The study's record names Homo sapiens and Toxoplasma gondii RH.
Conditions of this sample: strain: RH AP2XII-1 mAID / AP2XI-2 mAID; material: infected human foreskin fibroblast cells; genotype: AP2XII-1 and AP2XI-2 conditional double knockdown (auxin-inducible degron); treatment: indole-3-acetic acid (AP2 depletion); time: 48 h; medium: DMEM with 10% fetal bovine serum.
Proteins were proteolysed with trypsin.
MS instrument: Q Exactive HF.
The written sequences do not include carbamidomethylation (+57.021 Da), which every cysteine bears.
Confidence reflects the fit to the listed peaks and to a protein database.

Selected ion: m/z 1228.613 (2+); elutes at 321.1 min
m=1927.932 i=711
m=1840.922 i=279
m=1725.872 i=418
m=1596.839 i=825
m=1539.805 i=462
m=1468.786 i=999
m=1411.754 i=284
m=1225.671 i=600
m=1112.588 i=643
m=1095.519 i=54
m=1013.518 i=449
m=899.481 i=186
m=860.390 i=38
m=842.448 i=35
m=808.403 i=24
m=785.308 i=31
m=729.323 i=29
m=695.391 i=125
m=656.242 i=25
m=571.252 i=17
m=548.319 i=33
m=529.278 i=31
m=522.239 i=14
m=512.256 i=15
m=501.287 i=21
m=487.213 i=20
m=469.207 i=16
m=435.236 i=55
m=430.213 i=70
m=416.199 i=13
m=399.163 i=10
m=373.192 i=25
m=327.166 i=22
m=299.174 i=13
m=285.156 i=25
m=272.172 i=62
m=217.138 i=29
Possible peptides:
#1 MIQGVSDEGAGWIVNGFFLYPR (99%)
PTMs: none
Formula: C114H166N28O31S
Protein match: Rhoptry protein ROP2A (BN1205_030050, B9QMZ2)
Organism: Toxoplasma gondii
Precursor neutral mass: 2455.211 Da
Peak labels: 272.17 [y2] | 435.24 [y3] | 548.32 [y4] | 695.39 [y5] | 842.45 [y6] | 899.48 [y7] | 1013.52 [y8] | 1112.59 [y9] | 1225.67 [y10] | 1411.75 [y11] | 1468.79 [y12] | 1539.81 [y13] | 1596.84 [y14] | 1725.87 [y15] | 1840.92 [y16] | 1927.93 [y17] | 373.19 [b3] | 430.21 [b4] | 529.28 [b5] | 860.39 [b8] | 512.26 [b5-NH3] | 217.14 [a2] | 501.29 [a5] | 285.16 [internal QGV] | 299.17 [internal IQG]